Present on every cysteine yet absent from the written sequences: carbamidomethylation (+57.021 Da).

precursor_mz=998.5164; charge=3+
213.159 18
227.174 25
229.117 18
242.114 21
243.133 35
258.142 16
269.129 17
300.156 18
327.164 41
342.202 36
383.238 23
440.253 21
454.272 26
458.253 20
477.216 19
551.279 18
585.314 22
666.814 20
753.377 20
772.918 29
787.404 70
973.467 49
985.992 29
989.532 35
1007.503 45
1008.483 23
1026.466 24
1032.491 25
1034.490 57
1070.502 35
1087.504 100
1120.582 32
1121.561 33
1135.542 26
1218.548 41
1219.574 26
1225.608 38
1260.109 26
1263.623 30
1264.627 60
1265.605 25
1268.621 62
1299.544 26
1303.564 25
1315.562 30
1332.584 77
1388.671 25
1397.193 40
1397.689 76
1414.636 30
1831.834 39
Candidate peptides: {"TVSGIELLIHVGLETVNMNGEGFEAHVK": "fairly high, 90%"}
Theoretical neutral mass: 2992.5328 Da
Precursor error: -1.8 ppm
Intensity explained: 56%
Bonds covered: 11 of 27
Source protein: Phosphotransferase system enzyme IIA component (BATR1942_08975, A0ABM5LXX6)
Position in protein: 79-106
Taxon: Bacillus atrophaeus
Measured neutral mass: 2992.527 Da
Fragment annotation:
ion	m/z
y10+	1087.504
y12+	1332.584
y26++ iso1	1397.689
y7+	787.404
y23++	1268.621
y19++	1034.490
y9+	973.467
y11+	1218.548
b4-H2O+	327.164
y26++	1397.193
y17+	1831.834
IE internal	243.133
y13-NH3+	1414.636
y12-NH3+	1315.562
b15-H2O++	772.918
y23-NH3++	1260.109
y4+	454.272
LL internal	227.174
y26-NH3++	1388.671
y3+	383.238
b5-H2O+	440.253
b5+	458.253
SGI internal	258.142

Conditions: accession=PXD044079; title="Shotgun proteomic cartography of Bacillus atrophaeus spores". Organism of origin: Bacillus atrophaeus ATCC 9372. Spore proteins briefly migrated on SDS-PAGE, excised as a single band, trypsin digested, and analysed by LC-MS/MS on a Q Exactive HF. Sample conditions: strain: ATCC 9372; material: spores; extract: SDS-PAGE single band, trypsin digest. Protein digestion was performed with trypsin. The spectra were recorded on Q Exactive HF.